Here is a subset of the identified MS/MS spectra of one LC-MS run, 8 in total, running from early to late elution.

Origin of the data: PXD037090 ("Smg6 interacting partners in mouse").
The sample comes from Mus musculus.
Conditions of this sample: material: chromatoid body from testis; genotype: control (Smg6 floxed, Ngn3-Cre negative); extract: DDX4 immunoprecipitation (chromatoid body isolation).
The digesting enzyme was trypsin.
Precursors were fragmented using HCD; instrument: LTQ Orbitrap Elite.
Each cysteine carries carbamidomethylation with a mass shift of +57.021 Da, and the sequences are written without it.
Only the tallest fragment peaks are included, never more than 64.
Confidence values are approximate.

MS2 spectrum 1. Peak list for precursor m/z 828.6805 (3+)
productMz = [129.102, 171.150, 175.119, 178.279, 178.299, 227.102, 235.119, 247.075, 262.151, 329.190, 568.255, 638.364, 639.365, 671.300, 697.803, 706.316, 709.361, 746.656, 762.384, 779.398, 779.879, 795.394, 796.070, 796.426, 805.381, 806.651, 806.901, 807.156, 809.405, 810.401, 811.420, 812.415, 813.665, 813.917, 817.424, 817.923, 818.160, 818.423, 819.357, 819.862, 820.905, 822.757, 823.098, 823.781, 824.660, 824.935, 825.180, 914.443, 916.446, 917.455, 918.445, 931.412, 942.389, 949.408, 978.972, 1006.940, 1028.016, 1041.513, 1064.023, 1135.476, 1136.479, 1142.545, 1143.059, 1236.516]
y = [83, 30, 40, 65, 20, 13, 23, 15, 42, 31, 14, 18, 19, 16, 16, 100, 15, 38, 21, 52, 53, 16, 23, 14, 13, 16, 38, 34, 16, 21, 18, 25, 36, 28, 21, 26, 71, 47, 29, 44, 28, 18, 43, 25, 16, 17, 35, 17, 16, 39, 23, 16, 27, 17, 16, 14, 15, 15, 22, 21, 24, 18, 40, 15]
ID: MDPEKSDSEASATGEQDDACKGR (prob. 0.90)
PTMs: only the fixed ones | Species: Mus musculus | Stretches of unproven order: M1-D2, P3-K5, S6-A10, S11-A12, G14-E15, Q16-G22
Fragment annotation: y1 (175.119) | y8 (949.408) | y10 (1135.476) | y11 (1236.516) | y13 2+ (697.803) | y18 2+ (942.389) | y21 3+ (746.656) | b2 (247.075) | y8-H2O (931.412) | y10 M+1 (1136.479)

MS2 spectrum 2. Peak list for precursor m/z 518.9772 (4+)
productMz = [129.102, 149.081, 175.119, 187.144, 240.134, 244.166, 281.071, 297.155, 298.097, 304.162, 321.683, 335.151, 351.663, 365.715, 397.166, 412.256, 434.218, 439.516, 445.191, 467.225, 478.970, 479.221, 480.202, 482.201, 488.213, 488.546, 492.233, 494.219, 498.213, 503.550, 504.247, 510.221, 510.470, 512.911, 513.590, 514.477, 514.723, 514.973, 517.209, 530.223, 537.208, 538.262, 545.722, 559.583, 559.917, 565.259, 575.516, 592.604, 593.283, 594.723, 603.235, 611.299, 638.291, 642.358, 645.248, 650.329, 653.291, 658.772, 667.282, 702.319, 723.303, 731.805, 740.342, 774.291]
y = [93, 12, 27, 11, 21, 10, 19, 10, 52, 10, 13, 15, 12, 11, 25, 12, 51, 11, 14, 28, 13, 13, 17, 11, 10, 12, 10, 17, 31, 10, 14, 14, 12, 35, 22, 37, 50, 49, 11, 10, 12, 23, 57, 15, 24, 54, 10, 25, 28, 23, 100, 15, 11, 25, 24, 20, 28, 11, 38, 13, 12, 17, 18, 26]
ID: CHVTIEKDGGCNHMVCR (prob. 0.99)
PTMs: only the fixed ones | Species: Mus musculus | Stretches of unproven order: G10-N12
Fragment annotation: y1 (175.119) | y2 (335.151) | y3 (434.218) | y4 (565.259) | y5 (702.319) | y5 2+ (351.663) | y8 2+ (517.209) | y9 2+ (545.722) | y10 2+ (603.235) | y11 2+ (667.282) | y11 3+ (445.191) | y12 2+ (731.805) | y14 3+ (559.583) | y15 3+ (592.604) | y16 3+ (638.291) | y16 4+ (478.970) | b2 (298.097) | b3 (397.166) | b4 (498.213) | b5 (611.299) | b6 (740.342) | b8 2+ (492.233) | b13 3+ (503.550) | y9-NH3 2+ (537.208) | y10-NH3 2+ (594.723) | y11-NH3 2+ (658.772) | b4-H2O (480.202) | b5-H2O (593.283) | p-H2O 4+ (514.477) | p-NH3 4+ (514.723) | y16 4+ M+1 (479.221) | p-NH3 4+ M+1 (514.973) | y14 3+ M+1 (559.917)

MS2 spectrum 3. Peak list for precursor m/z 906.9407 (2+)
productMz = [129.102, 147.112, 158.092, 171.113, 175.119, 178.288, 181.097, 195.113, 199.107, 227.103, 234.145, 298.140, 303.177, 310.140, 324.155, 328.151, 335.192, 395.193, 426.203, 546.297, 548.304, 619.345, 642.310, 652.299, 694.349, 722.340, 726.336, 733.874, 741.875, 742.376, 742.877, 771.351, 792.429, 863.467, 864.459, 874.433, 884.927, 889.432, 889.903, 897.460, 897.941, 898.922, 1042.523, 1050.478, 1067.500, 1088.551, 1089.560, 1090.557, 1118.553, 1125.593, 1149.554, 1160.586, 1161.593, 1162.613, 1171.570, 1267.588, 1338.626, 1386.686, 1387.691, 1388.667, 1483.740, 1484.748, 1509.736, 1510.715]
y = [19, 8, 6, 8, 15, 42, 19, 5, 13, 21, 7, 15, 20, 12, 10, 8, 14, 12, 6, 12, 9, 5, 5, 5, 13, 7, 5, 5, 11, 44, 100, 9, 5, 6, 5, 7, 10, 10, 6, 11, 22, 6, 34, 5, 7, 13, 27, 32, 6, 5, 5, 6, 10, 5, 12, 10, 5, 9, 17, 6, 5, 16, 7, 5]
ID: GAGGGWREPAGAAEATAAGR (prob. 0.90)
PTMs: none | Species: Mus musculus | Stretches of unproven order: G1-R7, P9-A10, G11-A12, A13-E14, T16-A17, A18-G19
Fragment annotation: y1 (175.119) | y3 (303.177) | y6 (546.297) | y10 (874.433) | y12 (1042.523) | y13 (1171.570) | b7 (642.310) | b8 (771.351) | b12 (1067.500) | b14 (1267.588) | b15 (1338.626) | b17 (1510.715) | b12-NH3 (1050.478) | a3 (158.092) | p-H2O 2+ (897.941) | int. EPA (298.140)

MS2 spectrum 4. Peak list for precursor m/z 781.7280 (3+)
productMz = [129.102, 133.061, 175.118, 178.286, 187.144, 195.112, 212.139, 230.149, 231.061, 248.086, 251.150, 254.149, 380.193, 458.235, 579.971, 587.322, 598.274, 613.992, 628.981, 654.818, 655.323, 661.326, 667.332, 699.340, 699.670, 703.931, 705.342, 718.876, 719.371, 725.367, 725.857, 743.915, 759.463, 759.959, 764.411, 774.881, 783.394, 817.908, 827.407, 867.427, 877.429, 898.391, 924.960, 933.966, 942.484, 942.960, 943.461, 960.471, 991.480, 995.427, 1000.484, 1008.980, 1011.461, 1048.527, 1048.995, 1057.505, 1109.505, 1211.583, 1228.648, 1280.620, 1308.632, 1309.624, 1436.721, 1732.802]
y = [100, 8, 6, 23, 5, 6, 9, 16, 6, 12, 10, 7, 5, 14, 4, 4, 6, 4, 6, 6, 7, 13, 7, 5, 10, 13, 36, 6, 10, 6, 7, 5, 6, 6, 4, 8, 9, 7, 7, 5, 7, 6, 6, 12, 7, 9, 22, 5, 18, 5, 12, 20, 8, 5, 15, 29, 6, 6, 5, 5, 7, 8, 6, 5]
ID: TKPPGEEREAEISLKESTLDN (prob. 0.90)
PTMs: none | Species: Mus musculus | Stretches of unproven order: T1-K2, G5-E6, E7-L19
Fragment annotation: y1 (133.061) | y2 (248.086) | y15 2+ (867.427) | y17 2+ (960.471) | y18 2+ (1008.980) | y19 2+ (1057.505) | y19 3+ (705.342) | b2 (230.149) | b19 2+ (1048.527) | y2-NH3 (231.061) | y18-NH3 2+ (1000.484) | y19-NH3 2+ (1048.995) | b2-H2O (212.139)

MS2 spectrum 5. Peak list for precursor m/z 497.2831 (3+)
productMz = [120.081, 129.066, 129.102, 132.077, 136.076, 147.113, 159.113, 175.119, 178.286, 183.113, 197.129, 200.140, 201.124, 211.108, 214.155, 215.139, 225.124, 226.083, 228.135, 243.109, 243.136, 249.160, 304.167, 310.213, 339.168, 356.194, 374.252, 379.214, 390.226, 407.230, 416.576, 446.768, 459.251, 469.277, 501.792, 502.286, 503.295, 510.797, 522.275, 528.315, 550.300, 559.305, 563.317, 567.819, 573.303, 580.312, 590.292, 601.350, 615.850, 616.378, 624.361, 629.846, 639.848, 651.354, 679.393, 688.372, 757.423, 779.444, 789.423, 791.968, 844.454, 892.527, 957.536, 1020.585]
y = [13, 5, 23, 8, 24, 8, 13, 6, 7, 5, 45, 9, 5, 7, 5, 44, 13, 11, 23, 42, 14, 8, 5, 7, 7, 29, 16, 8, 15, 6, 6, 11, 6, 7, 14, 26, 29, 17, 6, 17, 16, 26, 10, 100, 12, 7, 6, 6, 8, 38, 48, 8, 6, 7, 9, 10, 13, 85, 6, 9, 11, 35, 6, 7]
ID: ELINQIYLEARK (prob. 0.99)
PTMs: none | Species: Mus musculus | Stretches of unproven order: E1-L2, A10-R11
Fragment annotation: y1 (147.113) | y3 (374.252) | y4 (503.295) | y5 (616.378) | y6 (779.444) | y6 2+ (390.226) | y7 (892.527) | y7 2+ (446.768) | y8 (1020.585) | y8 2+ (510.797) | y9 2+ (567.819) | y10 2+ (624.361) | y10 3+ (416.576) | b2 (243.136) | y1-H2O (129.102) | y8-H2O 2+ (501.792) | y8-NH3 2+ (502.286) | y9-NH3 2+ (559.305) | y10-NH3 2+ (615.850) | b2-H2O (225.124) | b5-H2O (580.312) | a2 (215.139) | int. IN-CO (200.140) | int. IN (228.135) | int. NQ (243.109) | int. INQ (356.194) | int. LINQ (469.277) | Imm-Y (136.076)

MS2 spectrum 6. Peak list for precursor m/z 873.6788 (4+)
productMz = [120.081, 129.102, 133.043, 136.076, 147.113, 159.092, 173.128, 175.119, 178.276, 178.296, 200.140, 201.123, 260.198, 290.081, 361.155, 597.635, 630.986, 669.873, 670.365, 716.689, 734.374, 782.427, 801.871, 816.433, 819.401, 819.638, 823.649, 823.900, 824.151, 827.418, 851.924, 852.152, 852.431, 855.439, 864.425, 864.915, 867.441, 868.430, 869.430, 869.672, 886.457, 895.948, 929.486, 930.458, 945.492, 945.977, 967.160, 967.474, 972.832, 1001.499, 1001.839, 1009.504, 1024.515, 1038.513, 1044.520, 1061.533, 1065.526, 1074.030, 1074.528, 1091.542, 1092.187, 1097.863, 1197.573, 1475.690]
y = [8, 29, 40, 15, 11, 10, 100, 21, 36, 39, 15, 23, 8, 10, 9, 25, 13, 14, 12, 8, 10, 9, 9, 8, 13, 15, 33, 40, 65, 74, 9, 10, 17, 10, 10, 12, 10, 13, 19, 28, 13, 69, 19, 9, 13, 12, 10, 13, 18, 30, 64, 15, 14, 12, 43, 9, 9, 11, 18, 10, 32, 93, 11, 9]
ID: SLCESEEQRLLEQVHGEEERAHQSILTQR (prob. 0.90)
PTMs: only the fixed ones | Species: Mus musculus | Stretches of unproven order: S5-E6, Q8-L11, G16-E17, E19-Q28
Fragment annotation: y1 (175.119) | y11 2+ (669.873) | y12 2+ (734.374) | y14 2+ (827.418) | y15 2+ (895.948) | y15 3+ (597.635) | y16 2+ (945.492) | y17 2+ (1009.504) | y18 2+ (1074.030) | y22 3+ (886.457) | y23 3+ (929.486) | y25 3+ (1001.499) | y26 3+ (1044.520) | y27 3+ (1097.863) | y27 4+ (823.649) | y28 4+ (851.924) | b2 (201.123) | b3 (361.155) | b13 2+ (801.871) | y18-NH3 2+ (1065.526) | a2 (173.128) | p-NH3 4+ (869.430) | int. CE (290.081) | Imm-C(cam) (133.043) | y27 4+ M+1 (823.900) | y27 4+ M+2 (824.151) | y25 3+ M+1 (1001.839) | y18 2+ M+1 (1074.528)

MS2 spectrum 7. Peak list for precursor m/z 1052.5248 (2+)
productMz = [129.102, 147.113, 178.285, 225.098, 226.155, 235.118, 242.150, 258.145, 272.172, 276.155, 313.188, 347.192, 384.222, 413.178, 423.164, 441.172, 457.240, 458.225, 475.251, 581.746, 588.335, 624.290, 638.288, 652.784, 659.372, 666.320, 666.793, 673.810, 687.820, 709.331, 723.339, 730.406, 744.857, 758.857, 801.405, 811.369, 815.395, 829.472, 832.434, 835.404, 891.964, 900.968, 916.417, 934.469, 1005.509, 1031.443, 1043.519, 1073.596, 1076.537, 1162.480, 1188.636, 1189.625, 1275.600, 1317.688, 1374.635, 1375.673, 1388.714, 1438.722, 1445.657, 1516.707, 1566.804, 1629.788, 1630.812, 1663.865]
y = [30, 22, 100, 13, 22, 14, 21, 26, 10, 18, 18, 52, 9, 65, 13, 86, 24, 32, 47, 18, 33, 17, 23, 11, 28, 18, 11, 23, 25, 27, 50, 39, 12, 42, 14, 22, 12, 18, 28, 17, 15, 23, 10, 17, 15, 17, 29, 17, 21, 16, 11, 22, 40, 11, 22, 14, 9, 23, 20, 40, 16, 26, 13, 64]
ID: STDHPKYSDMIVAAIQAEK (prob. 0.99)
PTMs: none | Stretches of unproven order: S1-D3, Y7-S8
Fragment annotation: y1 (147.113) | y2 (276.155) | y3 (347.192) | y4 (475.251) | y5 (588.335) | y6 (659.372) | y7 (730.406) | y8 (829.472) | y10 (1073.596) | y11 (1188.636) | y13 (1438.722) | y14 (1566.804) | y15 (1663.865) | y15 2+ (832.434) | y16 2+ (900.968) | b4 (441.172) | b6 (666.320) | b8 (916.417) | b9 (1031.443) | b10 (1162.480) | b10 2+ (581.746) | b11 2+ (638.288) | b12 (1374.635) | b12 2+ (687.820) | b13 (1445.657) | b13 2+ (723.339) | b14 (1516.707) | b14 2+ (758.857) | b15 (1629.788) | b15 2+ (815.395) | y1-H2O (129.102) | y2-H2O (258.145) | y4-H2O (457.240) | y4-NH3 (458.225) | y16-H2O 2+ (891.964) | b4-H2O (423.164) | b7-H2O (811.369) | a4 (413.178) | p-H2O 2+ (1043.519) | int. PK (226.155) | int. HP (235.118) | int. IQ (242.150) | int. AIQ (313.188) | int. AAIQ (384.222)

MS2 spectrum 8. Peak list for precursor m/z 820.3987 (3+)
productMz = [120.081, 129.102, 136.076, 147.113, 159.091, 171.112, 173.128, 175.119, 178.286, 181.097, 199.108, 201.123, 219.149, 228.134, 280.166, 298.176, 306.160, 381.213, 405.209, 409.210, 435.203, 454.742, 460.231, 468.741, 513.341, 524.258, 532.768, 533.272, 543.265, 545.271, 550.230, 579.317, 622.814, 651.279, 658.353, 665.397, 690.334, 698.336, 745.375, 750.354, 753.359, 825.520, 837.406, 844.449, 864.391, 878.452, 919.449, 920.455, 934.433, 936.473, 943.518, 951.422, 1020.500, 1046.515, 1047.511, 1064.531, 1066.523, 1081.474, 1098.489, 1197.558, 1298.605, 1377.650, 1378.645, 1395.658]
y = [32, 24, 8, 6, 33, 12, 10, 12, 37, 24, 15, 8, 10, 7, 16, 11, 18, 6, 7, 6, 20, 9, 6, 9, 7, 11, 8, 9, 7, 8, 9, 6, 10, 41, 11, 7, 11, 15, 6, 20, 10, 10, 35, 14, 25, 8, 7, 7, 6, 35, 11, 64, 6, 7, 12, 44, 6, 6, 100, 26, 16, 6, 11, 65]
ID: WGNKGFFVQPTVFSNVTDEMR (prob. 0.99)
PTMs: none | Stretches of unproven order: W1-G5, N15-V16
Fragment annotation: y1 (175.119) | y2 (306.160) | y3 (435.203) | y4 (550.230) | y5 (651.279) | y7 (864.391) | y8 (951.422) | y9 (1098.489) | y10 (1197.558) | y11 (1298.605) | y12 (1395.658) | y12 2+ (698.336) | b5 (543.265) | b6 (690.334) | b7 (837.406) | b8 (936.473) | b8 2+ (468.741) | b9 (1064.531) | b9 2+ (532.768) | y12-H2O (1377.650) | y13-H2O 2+ (753.359) | b8-NH3 (919.449) | b8-NH3 2+ (460.231) | b9-H2O (1046.515) | b9-NH3 (1047.511) | b9-NH3 2+ (524.258) | b11-H2O 2+ (622.814) | int. PT-CO (171.112) | int. TV-CO (173.128) | int. PT-H2O (181.097) | int. PT (199.108) | int. TV (201.123) | int. VQ (228.134) | int. PTV-H2O (280.166) | int. PTV (298.176) | Imm-F (120.081) | Imm-W (159.091) | b9 2+ M+1 (533.272) | b8-NH3 M+1 (920.455)